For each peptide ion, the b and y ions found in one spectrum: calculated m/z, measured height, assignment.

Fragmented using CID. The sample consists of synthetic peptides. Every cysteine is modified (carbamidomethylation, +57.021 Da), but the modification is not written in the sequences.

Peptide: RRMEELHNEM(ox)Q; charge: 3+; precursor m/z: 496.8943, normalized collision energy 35
147.076 -- 104 <y1>
287.150 -- 42 <b4(2+)>
294.112 -- 229 <y2>
351.671 -- 104 <b5(2+)>
408.213 -- 62 <b6(2+)>
423.154 -- 42 <y3>
476.743 -- 854 <b7(2+)>
533.764 -- 541 <b8(2+)>
537.197 -- 83 <y4>
598.285 -- 874 <b9(2+)>
671.803 -- 999 <b10(2+)>
674.256 -- 21 <y5>

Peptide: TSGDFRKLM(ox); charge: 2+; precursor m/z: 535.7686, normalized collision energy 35
166.053 -- 86 <y1>
189.087 -- 114 <b2>
279.137 -- 114 <y2>
355.705 -- 942 <y5(2+)>
361.135 -- 200 <b4>
407.232 -- 171 <y3>
413.218 -- 171 <y6(2+)>
441.729 -- 828 <y7(2+)>
453.246 -- 999 <b8(2+)>
485.245 -- 799 <y8(2+)>
508.204 -- 285 <b5>
563.333 -- 143 <y4>
664.305 -- 114 <b6>
710.402 -- 657 <y5>
792.400 -- 285 <b7>
825.429 -- 114 <y6>
882.450 -- 342 <y7>
905.484 -- 228 <b8>
969.482 -- 29 <y8>

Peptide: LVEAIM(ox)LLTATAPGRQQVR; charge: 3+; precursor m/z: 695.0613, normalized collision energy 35
213.160 -- 20 <b2>
342.202 -- 10 <b3>
413.239 -- 30 <b4>
420.744 -- 60 <y7(2+)>
456.262 -- 50 <y8(2+)>
506.786 -- 30 <y9(2+)>
526.324 -- 20 <b5>
542.305 -- 60 <y10(2+)>
592.828 -- 100 <y11(2+)>
649.370 -- 70 <y12(2+)>
673.359 -- 90 <b6>
686.406 -- 60 <y5>
705.912 -- 80 <y13(2+)>
779.430 -- 210 <y14(2+)>
786.443 -- 20 <b7>
835.972 -- 170 <y15(2+)>
871.491 -- 250 <y16(2+)>
899.527 -- 30 <b8>
911.517 -- 20 <y8>
936.012 -- 999 <y17(2+)>
985.546 -- 80 <y18(2+)>
1000.575 -- 10 <b9>

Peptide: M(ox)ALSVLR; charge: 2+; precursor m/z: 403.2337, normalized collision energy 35
175.119 -- 70 <y1>
219.080 -- 410 <b2>
288.203 -- 190 <y2>
294.197 -- 20 <y5(2+)>
329.716 -- 60 <y6(2+)>
332.164 -- 549 <b3>
387.271 -- 170 <y3>
419.196 -- 40 <b4>
474.303 -- 999 <y4>
518.264 -- 20 <b5>
587.388 -- 759 <y5>
631.348 -- 30 <b6>
658.425 -- 100 <y6>

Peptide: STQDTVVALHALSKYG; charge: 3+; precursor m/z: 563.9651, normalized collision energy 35
189.087 -- 40 <b2>
227.618 -- 10 <y4(2+)>
239.103 -- 30 <y2>
367.198 -- 10 <y3>
388.208 -- 60 <y7(2+)>
432.173 -- 30 <b4>
444.751 -- 30 <y8(2+)>
454.230 -- 30 <y4>
480.269 -- 130 <y9(2+)>
526.772 -- 120 <b10(2+)>
529.803 -- 140 <y10(2+)>
533.220 -- 170 <b5>
567.314 -- 10 <y5>
579.338 -- 90 <y11(2+)>
618.833 -- 30 <b12(2+)>
629.861 -- 100 <y12(2+)>
632.289 -- 30 <b6>
638.351 -- 80 <y6>
662.349 -- 40 <b13(2+)>
687.375 -- 539 <y13(2+)>
726.396 -- 30 <b14(2+)>
731.357 -- 30 <b7>
751.404 -- 999 <y14(2+)>
775.410 -- 40 <y7>
801.928 -- 70 <y15(2+)>
802.394 -- 20 <b8>
807.928 -- 20 <b15(2+)>
959.531 -- 10 <y9>

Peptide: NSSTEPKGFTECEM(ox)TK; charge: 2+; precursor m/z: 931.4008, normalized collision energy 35
519.205 -- 100 <b5>
524.238 -- 50 <y4>
672.302 -- 300 <y11(2+)>
684.269 -- 150 <y5>
787.347 -- 50 <y13(2+)>
801.374 -- 150 <b8>
813.312 -- 100 <y6>
830.863 -- 250 <y14(2+)>
858.348 -- 50 <b15(2+)>
874.379 -- 150 <y15(2+)>
914.359 -- 849 <y7>
948.442 -- 100 <b9>
1061.428 -- 50 <y8>
1118.449 -- 350 <y9>
1178.532 -- 150 <b11>
1343.597 -- 999 <y11>
1467.606 -- 100 <b13>

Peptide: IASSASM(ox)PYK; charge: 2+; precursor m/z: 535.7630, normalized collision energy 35
185.128 -- 240 <b2>
272.160 -- 60 <b3>
310.176 -- 20 <y2>
356.670 -- 30 <y6(2+)>
359.193 -- 30 <b4>
400.186 -- 30 <y7(2+)>
407.229 -- 220 <y3>
430.230 -- 120 <b5>
443.702 -- 230 <y8(2+)>
479.221 -- 90 <y9(2+)>
517.262 -- 90 <b6>
554.264 -- 70 <y4>
641.296 -- 360 <y5>
664.297 -- 90 <b7>
712.333 -- 190 <y6>
799.365 -- 130 <y7>
886.398 -- 999 <y8>
924.413 -- 130 <b9>
957.435 -- 80 <y9>

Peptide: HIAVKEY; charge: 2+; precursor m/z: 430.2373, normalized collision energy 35
182.081 -- 140 <y1>
251.150 -- 769 <b2>
275.179 -- 30 <b5(2+)>
305.166 -- 20 <y5(2+)>
311.124 -- 40 <y2>
322.187 -- 120 <b3>
339.700 -- 529 <b6(2+)>
421.256 -- 629 <b4>
439.219 -- 110 <y3>
538.287 -- 80 <y4>
549.351 -- 200 <b5>
609.324 -- 999 <y5>
678.393 -- 70 <b6>
722.408 -- 230 <y6>

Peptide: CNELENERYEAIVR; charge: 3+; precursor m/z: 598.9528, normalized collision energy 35
175.119 -- 20 <y1>
229.658 -- 30 <y4(2+)>
274.187 -- 10 <y2>
275.081 -- 100 <b2>
375.711 -- 20 <y6(2+)>
387.271 -- 140 <y3>
404.123 -- 160 <b3>
453.761 -- 160 <y7(2+)>
458.309 -- 100 <y4>
517.208 -- 60 <b4>
518.283 -- 140 <y8(2+)>
523.222 -- 30 <b8(2+)>
575.304 -- 470 <y9(2+)>
587.351 -- 490 <y5>
639.826 -- 789 <y10(2+)>
646.250 -- 30 <b5>
669.275 -- 20 <b10(2+)>
696.367 -- 879 <y11(2+)>
704.794 -- 20 <b11(2+)>
750.414 -- 50 <y6>
760.889 -- 999 <y12(2+)>
817.910 -- 220 <y13(2+)>
889.336 -- 10 <b7>

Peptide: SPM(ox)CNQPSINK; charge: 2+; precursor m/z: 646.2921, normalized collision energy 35
261.156 -- 220 <y2>
332.127 -- 20 <b3>
374.240 -- 60 <y3>
461.272 -- 70 <y4>
492.158 -- 40 <b4>
554.250 -- 569 <y9(2+)>
558.325 -- 999 <y5>
602.776 -- 360 <y10(2+)>
606.201 -- 130 <b5>
686.383 -- 50 <y6>
734.260 -- 460 <b6>
800.426 -- 160 <y7>
831.312 -- 20 <b7>
918.344 -- 40 <b8>
960.457 -- 250 <y8>
1031.428 -- 170 <b9>
1107.492 -- 100 <y9>
1145.471 -- 70 <b10>